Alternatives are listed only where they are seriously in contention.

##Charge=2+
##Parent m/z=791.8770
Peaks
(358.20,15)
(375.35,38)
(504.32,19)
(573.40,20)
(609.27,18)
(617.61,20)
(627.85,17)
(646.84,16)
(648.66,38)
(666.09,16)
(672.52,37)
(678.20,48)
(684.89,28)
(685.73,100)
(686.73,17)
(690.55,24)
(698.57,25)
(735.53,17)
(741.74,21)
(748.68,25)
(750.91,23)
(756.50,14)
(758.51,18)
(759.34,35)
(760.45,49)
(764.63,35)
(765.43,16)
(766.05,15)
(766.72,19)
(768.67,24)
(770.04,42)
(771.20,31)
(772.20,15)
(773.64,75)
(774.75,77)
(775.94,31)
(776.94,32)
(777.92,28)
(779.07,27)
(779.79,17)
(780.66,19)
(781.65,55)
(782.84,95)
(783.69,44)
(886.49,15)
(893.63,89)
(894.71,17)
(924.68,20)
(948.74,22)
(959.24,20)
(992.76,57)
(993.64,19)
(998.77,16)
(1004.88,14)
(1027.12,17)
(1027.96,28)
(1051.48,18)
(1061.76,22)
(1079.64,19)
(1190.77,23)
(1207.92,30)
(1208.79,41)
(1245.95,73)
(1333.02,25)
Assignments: 375.35 [y3+ +SIR], 504.32 [y4+ +E], 617.61 [y5+ +L], 764.63 [y6+ +M[Oxidation]], 893.63 [y7+ +E], 992.76 [y8+ +V], 1207.92 [y10+ +SQ], 678.20 [y11++ +M[Oxidation]], 690.55 [b6+], 1079.64 [b9+ +EM[Oxidation]L], 1208.79 [b10+ +E], 358.20 [b3-H2O+], 573.40 [b5-H2O+], 672.52 [b6-H2O+], 948.74 [b8-H2O+], 1061.76 [b9-H2O+], 1190.77 [b10-H2O+ or y10-NH3+], 782.84 [precursor-H2O++], 765.43 [y6+ isotope], 894.71 [y7+ isotope], 993.64 [y8+ isotope]
Peptide: EVM[Oxidation]SQVEM[Oxidation]LESIR
Confidence in the match: high
Modifications: oxidation on M3 and oxidation on M8 | Theoretical neutral mass: 1581.7378 Da | Precursor mass error: +1.0 ppm | Explained intensity: 36% | Order not fixed by the main ion series: E1-V2, S4-Q5, S11-R13

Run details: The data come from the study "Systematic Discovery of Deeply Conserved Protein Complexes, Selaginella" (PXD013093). Origin (species): Selaginella moellendorffii. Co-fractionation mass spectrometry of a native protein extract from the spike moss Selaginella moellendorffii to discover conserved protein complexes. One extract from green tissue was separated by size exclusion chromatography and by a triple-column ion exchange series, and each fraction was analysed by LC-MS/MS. Recorded for this sample: run type: fraction series; material: green tissue; extract: native protein extract, size exclusion chromatography; fraction: SEC fraction 26. Enzyme used for proteolysis: trypsin. Spectra were acquired on Orbitrap Fusion Lumos. Low-resolution MS/MS; allow 0.5 m/z on fragment masses.